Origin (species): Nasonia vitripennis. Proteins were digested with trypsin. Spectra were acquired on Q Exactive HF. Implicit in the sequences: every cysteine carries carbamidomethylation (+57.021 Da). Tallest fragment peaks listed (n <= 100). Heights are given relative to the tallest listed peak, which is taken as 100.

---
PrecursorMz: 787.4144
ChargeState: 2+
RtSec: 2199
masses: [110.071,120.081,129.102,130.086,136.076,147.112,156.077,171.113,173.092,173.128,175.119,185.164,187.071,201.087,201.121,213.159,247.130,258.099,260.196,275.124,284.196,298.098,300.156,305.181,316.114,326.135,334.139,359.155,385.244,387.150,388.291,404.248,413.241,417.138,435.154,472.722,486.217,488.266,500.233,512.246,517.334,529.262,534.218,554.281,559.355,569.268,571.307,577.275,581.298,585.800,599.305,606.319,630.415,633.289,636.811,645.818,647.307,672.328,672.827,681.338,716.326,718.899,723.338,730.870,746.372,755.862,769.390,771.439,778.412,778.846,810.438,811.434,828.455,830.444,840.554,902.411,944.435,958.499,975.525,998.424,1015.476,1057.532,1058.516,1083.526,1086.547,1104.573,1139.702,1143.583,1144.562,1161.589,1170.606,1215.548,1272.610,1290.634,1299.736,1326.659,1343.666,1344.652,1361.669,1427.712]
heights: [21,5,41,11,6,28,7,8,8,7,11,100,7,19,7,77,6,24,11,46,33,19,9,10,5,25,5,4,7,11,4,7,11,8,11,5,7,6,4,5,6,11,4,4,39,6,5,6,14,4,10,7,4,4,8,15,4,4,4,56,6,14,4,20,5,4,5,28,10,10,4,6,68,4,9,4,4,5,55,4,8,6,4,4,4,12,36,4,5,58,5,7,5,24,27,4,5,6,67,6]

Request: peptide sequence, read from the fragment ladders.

For precursor m/z 787.4144 and charge 2+: neutral mass 1572.814 Da.

Series: y; read from: C-terminus; start: water plus a proton (19.018):
y1 147.112: +128.094 = K
y2 260.196: +113.084 = L/I
y3 388.291: +128.095 = K
y5 559.355: +171.064 = possibly G + N
y7 771.439: +212.084 = possibly D + P
y8 828.455: +57.016 = G
y9 975.525: +147.070 = F
y10 1104.573: +129.048 = E
y11 1161.589: +57.016 = G
y12 1290.634: +129.045 = E
y13 1361.669: +71.035 = A
Remaining mass between the last y ion and MH+: 212.15 = possibly L/I + V

Starting from a proton (1.007), the b series reads from the N-terminus:
b2 213.159: +212.152 = possibly L/I + V
b3 284.196: +71.037 = A
b4 413.241: +129.045 = E
b? 599.305: +186.064 = possibly W, or A + D, or E + G
b? 746.372: +147.067 = F
b? 1015.476: +269.104 = an unassigned stretch
b? 1427.712: +412.236 = an unassigned stretch
From: last b ion; to: whole peptide (MH+ - H2O); difference: 128.10 = K

Sequence with mass gaps: <212.152>AEGEFG<212.084><171.064>KLK. Read L as L or I.

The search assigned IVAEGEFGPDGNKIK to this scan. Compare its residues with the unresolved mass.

IV weighs 212.152, for the gap of 212.152.
PD weighs 212.080, for the gap of 212.084.
GN weighs 171.064, for the gap of 171.064.
The whole peptide comes to 1572.815 Da, against 1572.814 measured.

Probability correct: 0.99
Fragment assignments:
- 147.112: y1
- 260.196: y2
- 388.291: y3
- 559.355: y5
- 771.439: y7
- 828.455: y8
- 975.525: y9
- 488.266: y9^2
- 1104.573: y10
- 1161.589: y11
- 581.298: y11^2
- 1290.634: y12
- 645.818: y12^2
- 1361.669: y13
- 681.338: y13^2
- 730.870: y14^2
- 213.159: b2
- 284.196: b3
- 413.241: b4
- 599.305: b6
- 746.372: b7
- 1015.476: b10
- 1427.712: b14
- 129.102: y1-18
- 130.086: y1-17
- 810.438: y8-18
- 811.434: y8-17
- 958.499: y9-17
- 1086.547: y10-18
- 1143.583: y11-18
- 1144.562: y11-17
- 1272.610: y12-18
- 636.811: y12-18^2
- 1343.666: y13-18
- 1344.652: y13-17
- 672.328: y13-18^2
- 672.827: y13-17^2
- 185.164: a2
- 385.244: a4
- 571.307: a6
- 778.412: prec-18^2
- 171.113: internal VA
- 173.092: internal AE-28
- 187.071: internal EG
- 201.087: internal AE
- 300.156: internal VAE
- 316.114: internal EGE
- 334.139: internal GEF
- 387.150: internal AEGE
- 512.246: internal PDGNK
- 120.081: imm. F